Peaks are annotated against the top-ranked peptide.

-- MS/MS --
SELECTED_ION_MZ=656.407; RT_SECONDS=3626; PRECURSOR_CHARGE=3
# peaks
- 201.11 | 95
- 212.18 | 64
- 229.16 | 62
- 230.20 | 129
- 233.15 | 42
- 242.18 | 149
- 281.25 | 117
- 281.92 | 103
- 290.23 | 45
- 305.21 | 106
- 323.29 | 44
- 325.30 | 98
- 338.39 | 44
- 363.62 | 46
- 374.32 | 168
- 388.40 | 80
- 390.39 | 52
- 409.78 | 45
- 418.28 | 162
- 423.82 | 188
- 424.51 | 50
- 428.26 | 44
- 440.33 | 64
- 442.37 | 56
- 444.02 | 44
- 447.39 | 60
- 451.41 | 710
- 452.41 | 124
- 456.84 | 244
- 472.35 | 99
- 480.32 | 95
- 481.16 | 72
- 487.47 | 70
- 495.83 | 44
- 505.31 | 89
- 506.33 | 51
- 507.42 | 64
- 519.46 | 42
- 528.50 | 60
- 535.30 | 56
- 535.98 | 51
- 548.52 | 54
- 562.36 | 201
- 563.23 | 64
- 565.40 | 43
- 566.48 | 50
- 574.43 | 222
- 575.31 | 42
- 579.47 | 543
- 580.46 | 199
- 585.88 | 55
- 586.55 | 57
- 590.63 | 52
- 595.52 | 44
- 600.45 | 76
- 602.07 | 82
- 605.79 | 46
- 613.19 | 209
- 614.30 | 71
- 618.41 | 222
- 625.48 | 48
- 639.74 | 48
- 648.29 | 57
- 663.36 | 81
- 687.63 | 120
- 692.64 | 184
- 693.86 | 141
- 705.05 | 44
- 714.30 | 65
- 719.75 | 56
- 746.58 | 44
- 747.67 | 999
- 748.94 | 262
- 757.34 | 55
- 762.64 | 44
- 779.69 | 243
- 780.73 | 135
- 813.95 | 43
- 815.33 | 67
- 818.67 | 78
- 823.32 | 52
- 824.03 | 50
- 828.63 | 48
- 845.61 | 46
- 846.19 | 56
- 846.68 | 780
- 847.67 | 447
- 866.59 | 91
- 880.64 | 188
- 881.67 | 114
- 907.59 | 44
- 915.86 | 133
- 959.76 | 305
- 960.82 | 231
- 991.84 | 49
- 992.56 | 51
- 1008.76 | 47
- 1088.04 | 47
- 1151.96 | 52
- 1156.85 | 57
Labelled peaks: b1+ at 418.28 | y1+ at 451.41 | y1+ 13C at 452.41 | b6++ at 480.32 | b2-H2O+ at 487.47 | y2+ at 579.47 | y2+ 13C at 580.46 | a3+ at 590.63 | y8-H2O++ at 602.07 | b3+ at 618.41 | y3+ at 692.64 | b4+ at 747.67 | y4+ at 779.69 | y4+ 13C at 780.73 | b5-H2O+ at 828.63 | b5+ at 846.68 | b5+ 13C at 847.67 | y5+ at 880.64 | y5+ 13C at 881.67 | b6+ at 959.76 | b6+ 13C at 960.82 | y6+ at 1008.76
Candidate peptides:
- (+304.21)-LSIEVLQTSLQK(+304.21) (confidence 99%)
Modifications: a TMTpro tag on the N-terminus and a TMTpro tag on K12 | Calculated monoisotopic mass: 1966.1960 Da | Measured neutral mass: 1966.199 Da | Order taken from the database: S2-I3

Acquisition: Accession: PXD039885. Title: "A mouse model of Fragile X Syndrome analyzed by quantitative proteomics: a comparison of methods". Organism: Mus musculus. Cryopulverized cerebellum lysed by sonication, DTT/CAA, SP3 cleanup and on-bead Trypsin/LysC digestion; TMTpro labeling and high pH reverse phase fractionation; EASY-nLC 1200, 50 cm EASY-Spray column, Orbitrap Eclipse with MS2, SPS-MS3 or RTS-MS3 acquisition. Experimental condition: material: cerebellum; tmt mix: wild type and Fmr1 knockout. For digestion, trypsin was used. Spectra from Orbitrap Eclipse, fragmentation method HCD. Low-resolution MS/MS; allow 0.5 m/z on fragment masses.